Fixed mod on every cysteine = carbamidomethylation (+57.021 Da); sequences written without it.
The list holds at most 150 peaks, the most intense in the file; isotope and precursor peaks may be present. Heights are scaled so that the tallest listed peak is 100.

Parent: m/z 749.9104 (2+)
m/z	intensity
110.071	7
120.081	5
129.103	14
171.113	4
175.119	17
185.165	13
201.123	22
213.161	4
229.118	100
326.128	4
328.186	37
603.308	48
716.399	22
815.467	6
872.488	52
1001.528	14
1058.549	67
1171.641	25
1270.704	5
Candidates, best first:
#1 VEVLGEGVIPETTR (confidence 75%)
#2 VEVLGEGVLPETTR (confidence 25%)
Observed mass: 1497.806 Da
Labelled peaks (top candidate):
  175.12 y1
  603.31 y5
  716.40 y6
  815.47 y7
  872.49 y8
  1001.53 y9
  1058.55 y10
  1171.64 y11
  1270.70 y12
  229.12 b2
  328.19 b3
  201.12 a2
  171.11 int(LG)
  185.17 int(VL-CO)
  213.16 int(VL)

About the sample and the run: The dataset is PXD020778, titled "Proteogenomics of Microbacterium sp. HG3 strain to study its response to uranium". The sample is from Microbacterium sp. Conditions of this sample: strain: HG3. The proteins underwent trypsin digestion. MS/MS acquired on Q Exactive HF.